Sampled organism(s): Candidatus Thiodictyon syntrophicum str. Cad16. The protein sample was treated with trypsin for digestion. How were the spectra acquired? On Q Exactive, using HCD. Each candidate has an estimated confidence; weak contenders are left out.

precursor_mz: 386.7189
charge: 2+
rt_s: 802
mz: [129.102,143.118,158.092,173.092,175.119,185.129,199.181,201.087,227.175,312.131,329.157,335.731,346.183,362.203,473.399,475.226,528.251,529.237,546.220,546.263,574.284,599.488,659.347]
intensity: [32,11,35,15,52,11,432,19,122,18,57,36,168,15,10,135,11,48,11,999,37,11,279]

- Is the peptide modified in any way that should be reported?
  No, there is none to report.

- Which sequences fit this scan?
  LLAENGR
Posterior probability: 99%

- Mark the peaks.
  175.119 (y(1) +R), 346.183 (y(3) +NG), 475.226 (y(4) +E), 546.263 (y(5) +A), 659.347 (y(6) +L), 227.175 (b(2) +LL), 158.092 (y(1)-NH3), 329.157 (y(3)-NH3), 528.251 (y(5)-H2O), 529.237 (y(5)-NH3), 199.181 (a(2)), 173.092 (internal AE-CO), 185.129 (internal LA), 201.087 (internal AE)